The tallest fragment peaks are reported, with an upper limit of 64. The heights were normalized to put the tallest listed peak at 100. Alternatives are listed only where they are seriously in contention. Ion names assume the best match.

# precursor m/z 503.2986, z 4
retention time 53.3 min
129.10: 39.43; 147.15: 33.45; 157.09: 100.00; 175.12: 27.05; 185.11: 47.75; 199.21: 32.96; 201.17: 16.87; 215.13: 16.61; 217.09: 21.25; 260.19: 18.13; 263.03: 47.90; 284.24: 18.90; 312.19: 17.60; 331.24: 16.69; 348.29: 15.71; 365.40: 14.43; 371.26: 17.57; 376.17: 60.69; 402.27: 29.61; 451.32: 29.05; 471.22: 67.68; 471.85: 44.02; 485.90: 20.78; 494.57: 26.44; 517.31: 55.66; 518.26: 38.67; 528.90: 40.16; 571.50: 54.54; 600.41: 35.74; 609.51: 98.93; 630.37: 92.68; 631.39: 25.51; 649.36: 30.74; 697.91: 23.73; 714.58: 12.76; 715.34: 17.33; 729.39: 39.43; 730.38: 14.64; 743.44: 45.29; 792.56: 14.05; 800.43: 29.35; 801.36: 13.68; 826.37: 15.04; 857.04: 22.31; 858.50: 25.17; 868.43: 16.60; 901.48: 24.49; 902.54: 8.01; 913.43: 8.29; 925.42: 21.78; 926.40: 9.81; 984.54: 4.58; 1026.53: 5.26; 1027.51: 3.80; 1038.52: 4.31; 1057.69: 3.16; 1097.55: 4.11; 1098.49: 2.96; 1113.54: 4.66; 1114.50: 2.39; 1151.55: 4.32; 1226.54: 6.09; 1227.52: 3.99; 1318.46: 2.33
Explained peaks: y1 +R (175.12) | y3 +KV (402.27) | y5 +VV (600.41) | y6 +E (729.39) | y6^2 (365.40) | y7 +A (800.43) | y8 +T (901.48) | y8^2 (451.32) | y10 +GV (1057.69) | y14^2 (792.56) | y14^3 (528.90) | y15^2 +E (857.04) | y16^2 +I (913.43) | y16^3 (609.51) | b2 +AL (185.11) | a2 or y1-18 (157.09) | y6 M+1 (730.38) | y7 M+1 (801.36) | y8 M+1 (902.54)
ID: ALIEQRLEGVTAEVVKVR
Conf.: very high, 99%
Lower-ranked matches: none in contention
Modified residues: none; Monoisotopic mass: 2009.1633 Da; Precursor error: +1.0 ppm; Bonds covered: 10 of 17; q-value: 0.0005; Precursor neutral mass: 2009.165 Da; Order taken from the database: A1-L2, Q5-E8, G9-V10, K16-V17

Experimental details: The digesting enzyme was trypsin. Spectra from Orbitrap Fusion, fragmentation method HCD. Expect fragment mass errors of up to 0.5 m/z.